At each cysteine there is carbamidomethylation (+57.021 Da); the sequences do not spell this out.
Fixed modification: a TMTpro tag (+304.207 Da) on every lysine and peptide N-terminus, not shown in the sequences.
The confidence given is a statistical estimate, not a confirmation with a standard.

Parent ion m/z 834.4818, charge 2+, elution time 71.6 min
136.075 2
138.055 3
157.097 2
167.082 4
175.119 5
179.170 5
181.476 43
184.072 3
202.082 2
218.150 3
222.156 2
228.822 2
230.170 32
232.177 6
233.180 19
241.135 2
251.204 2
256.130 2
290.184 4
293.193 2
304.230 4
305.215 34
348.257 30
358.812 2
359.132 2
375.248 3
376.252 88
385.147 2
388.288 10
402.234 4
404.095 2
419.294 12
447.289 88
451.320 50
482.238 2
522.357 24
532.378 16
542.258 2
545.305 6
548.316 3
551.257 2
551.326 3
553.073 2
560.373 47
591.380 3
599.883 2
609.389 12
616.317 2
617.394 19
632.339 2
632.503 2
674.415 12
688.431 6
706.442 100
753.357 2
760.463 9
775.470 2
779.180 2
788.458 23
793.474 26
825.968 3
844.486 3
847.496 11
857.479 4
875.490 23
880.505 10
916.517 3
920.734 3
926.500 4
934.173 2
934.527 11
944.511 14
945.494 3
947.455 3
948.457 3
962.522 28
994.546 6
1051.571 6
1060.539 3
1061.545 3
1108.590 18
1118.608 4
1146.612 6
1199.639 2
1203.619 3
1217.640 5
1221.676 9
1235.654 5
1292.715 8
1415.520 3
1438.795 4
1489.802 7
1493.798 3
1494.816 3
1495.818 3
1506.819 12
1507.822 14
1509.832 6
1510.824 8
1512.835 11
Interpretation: AALGGNSSPSAK (0.99)
Modified residues: only the fixed ones; Monoisotopic mass: 1666.9499 Da; Error: -0.5 ppm; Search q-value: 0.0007; Neutral mass: 1666.949 Da; Termini: one end was not made by the enzyme; Stretches of unproven order: none
Peaks accounted for: [(184.07, "NS-H2O internal"), (202.08, "NS internal"), (256.13, "PSA internal"), (305.22, "tag ion"), (348.26, "a1"), (376.25, "b1"), (419.29, "a2"), (447.29, "b2"), (451.32, "y1"), (522.36, "y2"), (532.38, "a3"), (560.37, "b3"), (591.38, "y3-H2O"), (609.39, "y3"), (617.39, "b4"), (674.42, "b5"), (688.43, "y4-H2O"), (706.44, "y4"), (760.46, "a6"), (775.47, "y5-H2O"), (788.46, "b6"), (793.47, "y5"), (825.97, "parent-NH3^2+"), (847.50, "a7"), (857.48, "b7-H2O"), (875.49, "b7"), (880.51, "y6"), (934.53, "a8"), (944.51, "b8-H2O"), (945.49, "b8-NH3"), (962.52, "b8"), (994.55, "y7"), (1051.57, "y8"), (1108.59, "y9"), (1118.61, "a10"), (1146.61, "b10"), (1199.64, "b11-H2O"), (1217.64, "b11"), (1221.68, "y10"), (1292.72, "y11")]

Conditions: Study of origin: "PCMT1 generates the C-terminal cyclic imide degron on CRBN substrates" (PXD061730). Species listed for the study: Homo sapiens and Mus musculus. Recorded for this sample: run type: fraction series; material: hippocampus; tmt channels: wild type and Crbn knockout mice (4 each); fraction: 14. The protease here was trypsin. Instrument: Orbitrap Eclipse, HCD.